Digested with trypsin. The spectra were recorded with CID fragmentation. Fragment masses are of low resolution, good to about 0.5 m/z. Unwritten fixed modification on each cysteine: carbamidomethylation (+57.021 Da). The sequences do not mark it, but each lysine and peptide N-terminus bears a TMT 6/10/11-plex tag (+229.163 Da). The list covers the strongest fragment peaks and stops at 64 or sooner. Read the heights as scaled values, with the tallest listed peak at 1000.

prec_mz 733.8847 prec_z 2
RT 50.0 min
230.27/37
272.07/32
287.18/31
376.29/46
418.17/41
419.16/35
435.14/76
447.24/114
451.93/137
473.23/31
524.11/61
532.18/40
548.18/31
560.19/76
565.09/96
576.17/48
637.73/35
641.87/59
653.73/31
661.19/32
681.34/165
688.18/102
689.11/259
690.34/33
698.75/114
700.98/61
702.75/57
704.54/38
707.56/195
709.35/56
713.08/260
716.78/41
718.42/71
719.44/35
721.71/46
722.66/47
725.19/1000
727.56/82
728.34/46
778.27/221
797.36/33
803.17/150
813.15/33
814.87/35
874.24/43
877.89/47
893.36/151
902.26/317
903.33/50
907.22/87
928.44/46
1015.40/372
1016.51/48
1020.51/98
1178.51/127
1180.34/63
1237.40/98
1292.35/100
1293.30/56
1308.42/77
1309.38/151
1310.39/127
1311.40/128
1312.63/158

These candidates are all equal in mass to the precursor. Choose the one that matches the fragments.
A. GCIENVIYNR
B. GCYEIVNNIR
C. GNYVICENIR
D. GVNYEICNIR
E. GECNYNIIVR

Choice A (GCIENVIYNR).

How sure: 0.99
Annotated peaks:
mz,ion
451.93,y3
532.18,a3
548.18,y4-NH3
560.19,b3
565.09,y4
661.19,a4
689.11,b4
778.27,y6
803.17,b5
874.24,a6
902.26,b6
903.33,b6 isotope
907.22,y7
1015.40,b7
1016.51,b7 isotope
1020.51,y8
1178.51,b8
1180.34,y9
1292.35,b9
1293.30,b9 isotope